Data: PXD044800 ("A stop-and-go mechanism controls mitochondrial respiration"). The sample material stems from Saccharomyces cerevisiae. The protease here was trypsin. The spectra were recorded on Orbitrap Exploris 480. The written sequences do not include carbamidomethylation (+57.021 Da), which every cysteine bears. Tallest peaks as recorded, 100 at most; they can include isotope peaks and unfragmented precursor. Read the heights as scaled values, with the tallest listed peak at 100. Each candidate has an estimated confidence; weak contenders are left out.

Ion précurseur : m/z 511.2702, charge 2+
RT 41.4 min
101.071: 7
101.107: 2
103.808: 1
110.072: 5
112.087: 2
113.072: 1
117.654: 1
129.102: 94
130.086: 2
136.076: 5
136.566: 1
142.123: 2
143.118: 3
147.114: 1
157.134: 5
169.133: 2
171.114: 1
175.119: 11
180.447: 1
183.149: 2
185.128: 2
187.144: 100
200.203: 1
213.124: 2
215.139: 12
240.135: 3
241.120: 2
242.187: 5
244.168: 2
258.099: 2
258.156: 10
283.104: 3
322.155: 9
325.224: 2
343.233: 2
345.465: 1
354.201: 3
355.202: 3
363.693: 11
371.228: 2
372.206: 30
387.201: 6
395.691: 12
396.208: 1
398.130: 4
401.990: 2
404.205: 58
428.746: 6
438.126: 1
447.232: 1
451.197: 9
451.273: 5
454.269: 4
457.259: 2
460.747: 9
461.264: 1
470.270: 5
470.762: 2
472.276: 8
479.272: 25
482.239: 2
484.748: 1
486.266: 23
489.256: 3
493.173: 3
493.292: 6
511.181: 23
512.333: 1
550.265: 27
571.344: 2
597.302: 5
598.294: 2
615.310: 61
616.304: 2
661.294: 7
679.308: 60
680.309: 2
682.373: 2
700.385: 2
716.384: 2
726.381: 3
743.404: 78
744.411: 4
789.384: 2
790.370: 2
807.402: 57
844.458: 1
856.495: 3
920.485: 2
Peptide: TLKEVEM[Oxidation]R, probability 0.99
Molecular formula: C42H76N12O15S | Calculated monoisotopic mass: 1020.5274 Da | Cleavages seen: 7 of 7 | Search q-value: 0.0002 | Protein: ATP synthase subunit gamma, mitochondrial (ATP3, P38077) | Location: 35-42 | Organism: Saccharomyces cerevisiae | Residues the ladder does not order: none
Explained peaks: [(101.107, "immonium K"), (112.087, "immonium R-NH3"), (175.119, "y1"), (187.144, "a2"), (215.139, "b2"), (242.187, "int LK"), (258.156, "y2-CH4SO"), (322.155, "y2"), (325.224, "b3-H2O"), (343.233, "b3"), (371.228, "int LKE"), (372.206, "y6-CH4SO 2+"), (387.201, "y3-CH4SO"), (395.691, "y6-NH3 2+"), (404.205, "y6 2+"), (428.746, "y7-CH4SO 2+"), (451.197, "y3"), (454.269, "b4-H2O"), (460.747, "y7 2+"), (472.276, "b4"), (479.272, "p-CH4SO 2+"), (486.266, "y4-CH4SO"), (550.265, "y4"), (571.344, "b5"), (615.310, "y5-CH4SO"), (661.294, "y5-H2O"), (679.308, "y5"), (680.309, "y5 isotope"), (682.373, "b6-H2O"), (700.385, "b6"), (743.404, "y6-CH4SO"), (744.411, "y6-CH4SO isotope"), (790.370, "y6-NH3"), (807.402, "y6"), (920.485, "y7")]